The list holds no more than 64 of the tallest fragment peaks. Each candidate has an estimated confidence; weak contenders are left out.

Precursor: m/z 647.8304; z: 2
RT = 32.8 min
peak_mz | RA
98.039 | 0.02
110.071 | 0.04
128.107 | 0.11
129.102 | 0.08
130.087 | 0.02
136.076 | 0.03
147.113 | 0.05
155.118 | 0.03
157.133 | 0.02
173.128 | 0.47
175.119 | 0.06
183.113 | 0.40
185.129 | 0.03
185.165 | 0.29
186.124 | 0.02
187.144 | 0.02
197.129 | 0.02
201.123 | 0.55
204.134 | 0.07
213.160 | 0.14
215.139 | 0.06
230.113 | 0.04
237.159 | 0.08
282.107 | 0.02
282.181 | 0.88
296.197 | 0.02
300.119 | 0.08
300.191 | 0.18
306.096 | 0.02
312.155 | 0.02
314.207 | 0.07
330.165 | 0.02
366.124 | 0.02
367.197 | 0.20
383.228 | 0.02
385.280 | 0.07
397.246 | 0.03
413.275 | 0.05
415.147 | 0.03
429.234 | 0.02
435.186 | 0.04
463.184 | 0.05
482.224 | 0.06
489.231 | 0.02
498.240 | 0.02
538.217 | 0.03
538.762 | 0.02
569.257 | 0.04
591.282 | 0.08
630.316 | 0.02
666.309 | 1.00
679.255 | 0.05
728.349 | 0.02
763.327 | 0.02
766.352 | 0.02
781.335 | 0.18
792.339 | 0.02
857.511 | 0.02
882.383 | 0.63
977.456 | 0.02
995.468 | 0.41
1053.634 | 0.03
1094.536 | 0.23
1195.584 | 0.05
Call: VTVITDPSDYGK (confident)
Mass error: +0.8 ppm
Protein match: Bifunctional purine biosynthesis protein ATIC (PSYICH_LOCUS1701, A0A9P0CFK2)
Observed mass: 1293.646 Da
Order not shown by the fragments: none
Peak identities: 147.113: y1; 204.134: y2; 367.197: y3; 482.224: y4; 569.257: y5; 666.309: y6; 781.335: y7; 882.383: y8; 995.468: y9; 498.240: y9++; 1094.536: y10; 1195.584: y11; 201.123: b2; 300.191: b3; 413.275: b4; 129.102: y1-H2O; 130.087: y1-NH3; 186.124: y2-H2O; 763.327: y7-H2O; 977.456: y9-H2O; 489.231: y9-H2O++; 538.762: y10-H2O++; 183.113: b2-H2O; 282.181: b3-H2O; 173.128: a2; 385.280: a4; 185.165: int VI-CO; 187.144: int IT-CO; 197.129: int IT-H2O; 213.160: int VI; 215.139: int IT; 282.107: int DPS-H2O; 296.197: int TVI-H2O; 300.119: int DPS; 312.155: int ITD-H2O; 314.207: int TVI; 330.165: int ITD; 415.147: int DPSD; 429.234: int VITD; 463.184: int PSDY; 136.076: immonium Y

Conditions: Organism(s): Psylliodes chrysocephalus. Sample details: material: whole body, adult females (pool of 4). enzyme=trypsin. MS instrument: Q Exactive | fragmentation: HCD.